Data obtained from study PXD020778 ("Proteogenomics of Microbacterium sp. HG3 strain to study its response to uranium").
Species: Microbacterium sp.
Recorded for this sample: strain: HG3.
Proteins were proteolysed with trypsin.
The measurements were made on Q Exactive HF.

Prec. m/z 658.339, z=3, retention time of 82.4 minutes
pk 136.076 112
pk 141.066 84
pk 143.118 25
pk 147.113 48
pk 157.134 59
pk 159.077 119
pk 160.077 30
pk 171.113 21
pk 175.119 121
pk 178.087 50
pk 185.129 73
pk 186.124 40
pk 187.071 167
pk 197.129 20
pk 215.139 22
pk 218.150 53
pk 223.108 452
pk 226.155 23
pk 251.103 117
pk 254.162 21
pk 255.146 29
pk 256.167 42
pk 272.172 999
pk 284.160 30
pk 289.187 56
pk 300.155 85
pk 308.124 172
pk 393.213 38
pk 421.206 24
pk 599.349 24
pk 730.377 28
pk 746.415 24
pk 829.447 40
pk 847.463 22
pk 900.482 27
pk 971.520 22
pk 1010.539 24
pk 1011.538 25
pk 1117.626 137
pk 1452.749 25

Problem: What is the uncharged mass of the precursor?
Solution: It comes to 1971.995 Da, via (m/z − 1.00728) × 3.

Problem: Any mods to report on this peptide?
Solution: Modifications to report: none.

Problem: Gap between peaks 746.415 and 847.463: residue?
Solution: Gap: 101.048 | Match: threonine (T) | Residue mass: 101.048

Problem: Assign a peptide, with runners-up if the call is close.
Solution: SYGLIDEGKYTFLVDPR
Reliability: 0.99

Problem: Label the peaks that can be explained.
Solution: 136.076 [imm Y]; 143.118 [internal-GL-CO]; 159.077 [internal-EG-CO]; 171.113 [internal-GL]; 175.119 [y1]; 186.124 [internal-GK]; 187.071 [internal-EG]; 223.108 [a2]; 251.103 [b2]; 254.162 [y2-H2O]; 255.146 [y2-NH3]; 272.172 [y2]; 308.124 [b3]; 393.213 [a4]; 421.206 [b4]; 599.349 [y5]; 746.415 [y6]; 829.447 [y7-H2O]; 847.463 [y7]; 1010.539 [y8]; 1011.538 [y8 iso1]

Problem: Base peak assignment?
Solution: Peak at m/z 272.172, assigned y2: the last 2 residues (PR), charge 1+.

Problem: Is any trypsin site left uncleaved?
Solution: Missed sites: 1, after K9.

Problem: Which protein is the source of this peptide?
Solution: 50S ribosomal protein L23 (rplW, A0ACD4B480, Microbacterium maritypicum), residues 29 to 45.

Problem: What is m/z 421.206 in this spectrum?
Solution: The m/z 421.206 peak is b4, meaning the first 4 residues (SYGL), charge 1+.